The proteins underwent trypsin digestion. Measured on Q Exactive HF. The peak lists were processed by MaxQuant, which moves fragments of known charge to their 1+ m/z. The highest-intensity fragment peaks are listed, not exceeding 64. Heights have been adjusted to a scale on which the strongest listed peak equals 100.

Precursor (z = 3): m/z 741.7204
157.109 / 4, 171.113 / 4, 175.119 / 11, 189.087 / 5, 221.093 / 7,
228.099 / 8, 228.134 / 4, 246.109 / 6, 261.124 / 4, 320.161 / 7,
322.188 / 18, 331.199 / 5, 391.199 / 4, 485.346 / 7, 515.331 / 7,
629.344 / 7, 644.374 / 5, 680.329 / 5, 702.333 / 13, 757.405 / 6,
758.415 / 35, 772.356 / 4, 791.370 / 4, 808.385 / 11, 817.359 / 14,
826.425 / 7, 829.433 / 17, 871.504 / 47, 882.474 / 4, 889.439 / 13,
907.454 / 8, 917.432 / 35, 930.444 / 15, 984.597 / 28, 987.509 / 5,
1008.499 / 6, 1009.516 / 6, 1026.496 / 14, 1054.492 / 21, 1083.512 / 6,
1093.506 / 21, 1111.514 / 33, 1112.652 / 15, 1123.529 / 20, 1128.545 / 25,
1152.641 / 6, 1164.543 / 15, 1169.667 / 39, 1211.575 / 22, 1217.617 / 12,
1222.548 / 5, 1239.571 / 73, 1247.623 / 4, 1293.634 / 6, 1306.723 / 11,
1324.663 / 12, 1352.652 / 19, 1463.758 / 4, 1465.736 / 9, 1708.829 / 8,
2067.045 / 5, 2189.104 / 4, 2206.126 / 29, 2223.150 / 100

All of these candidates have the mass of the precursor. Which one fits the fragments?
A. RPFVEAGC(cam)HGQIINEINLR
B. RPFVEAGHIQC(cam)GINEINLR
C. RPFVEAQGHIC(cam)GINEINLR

Selected: A, RPFVEAGC(cam)HGQIINEINLR. Matching the b and y ions to the spectrum gives 19 for A, 11 for B and 10 for C.

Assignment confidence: 0.99
Assigned peaks: y1-18 = 157.11, y1 = 175.12, int(IN) = 228.13, y4 = 515.33, b5 = 629.34, y5 = 644.37, b7 = 757.41, y6 = 758.42, y7 = 871.50, a8 = 889.44, b8 = 917.43, y8 = 984.60, a9 = 1026.50, b9 = 1054.49, a10 = 1083.51, b10-18 = 1093.51, b10 = 1111.51, y9 = 1112.65, y10-17 = 1152.64, y10 = 1169.67, a11 = 1211.58, b11-17 = 1222.55, b11 = 1239.57, y11 = 1306.72, a12 = 1324.66, b12 = 1352.65, b13 = 1465.74, b15 = 1708.83, y18 = 2067.05, prec = 2223.15